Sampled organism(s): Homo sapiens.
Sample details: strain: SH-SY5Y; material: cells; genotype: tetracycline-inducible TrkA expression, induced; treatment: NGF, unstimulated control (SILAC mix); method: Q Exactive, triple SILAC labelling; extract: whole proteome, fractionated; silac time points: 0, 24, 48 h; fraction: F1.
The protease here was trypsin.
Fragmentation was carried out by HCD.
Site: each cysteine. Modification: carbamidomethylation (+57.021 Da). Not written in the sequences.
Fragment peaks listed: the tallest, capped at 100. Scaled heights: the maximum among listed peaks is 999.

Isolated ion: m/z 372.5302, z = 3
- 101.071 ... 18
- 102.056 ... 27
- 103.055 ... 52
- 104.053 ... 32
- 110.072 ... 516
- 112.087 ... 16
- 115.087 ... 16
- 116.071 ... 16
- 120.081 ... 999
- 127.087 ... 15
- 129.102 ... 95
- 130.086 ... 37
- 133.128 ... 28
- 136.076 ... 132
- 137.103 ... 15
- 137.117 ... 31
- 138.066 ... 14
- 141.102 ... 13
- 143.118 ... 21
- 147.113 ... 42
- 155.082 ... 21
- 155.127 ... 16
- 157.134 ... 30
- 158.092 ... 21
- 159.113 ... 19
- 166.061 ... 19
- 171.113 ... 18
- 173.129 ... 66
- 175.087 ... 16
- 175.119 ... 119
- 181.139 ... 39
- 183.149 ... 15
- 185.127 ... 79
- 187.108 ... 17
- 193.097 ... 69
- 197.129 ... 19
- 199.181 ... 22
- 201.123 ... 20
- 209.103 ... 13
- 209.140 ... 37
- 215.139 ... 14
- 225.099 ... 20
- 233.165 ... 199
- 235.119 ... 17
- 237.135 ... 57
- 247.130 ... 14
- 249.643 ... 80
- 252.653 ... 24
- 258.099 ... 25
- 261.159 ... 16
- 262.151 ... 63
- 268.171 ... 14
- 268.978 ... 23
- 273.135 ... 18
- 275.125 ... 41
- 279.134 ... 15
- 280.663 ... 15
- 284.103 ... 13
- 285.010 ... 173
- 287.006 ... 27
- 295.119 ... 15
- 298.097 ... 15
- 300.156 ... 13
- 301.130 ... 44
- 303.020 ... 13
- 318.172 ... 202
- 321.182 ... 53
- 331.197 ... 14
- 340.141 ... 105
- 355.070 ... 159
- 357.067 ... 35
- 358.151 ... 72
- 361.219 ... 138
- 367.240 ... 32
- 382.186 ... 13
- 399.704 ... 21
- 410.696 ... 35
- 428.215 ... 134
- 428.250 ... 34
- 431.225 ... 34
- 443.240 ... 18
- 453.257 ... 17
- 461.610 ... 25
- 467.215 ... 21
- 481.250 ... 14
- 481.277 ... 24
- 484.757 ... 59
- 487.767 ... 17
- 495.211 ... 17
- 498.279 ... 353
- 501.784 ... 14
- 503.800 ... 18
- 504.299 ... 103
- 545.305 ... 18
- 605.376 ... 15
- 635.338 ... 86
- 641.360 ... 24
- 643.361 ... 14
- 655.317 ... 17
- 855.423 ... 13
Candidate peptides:
1. FLGYHHVSR, probability 99%
Error: +1.4 ppm; Explained intensity: 62%; Bonds covered: 8 of 8; Taxon: Homo sapiens; Observed mass: 1114.569 Da; Order not shown by the fragments: none
Explained peaks:
175.12	y1
262.15	y2
361.22	y3
498.28	y4
249.64	y4++
635.34	y5
318.17	y5++
399.70	y6++
855.42	y7
428.22	y7++
484.76	y8++
261.16	b2
158.09	y1-NH3
233.17	a2
143.12	internal-LG-CO
159.11	internal-VS-CO
171.11	internal-LG
187.11	internal-VS
209.14	internal-HV-CO
237.14	internal-HV
247.13	internal-HH-CO
273.14	internal-YH-CO
275.13	internal-HH
301.13	internal-YH
358.15	internal-GYH
495.21	internal-GYHH
110.07	imm H
112.09	imm R-NH3
120.08	imm F
136.08	imm Y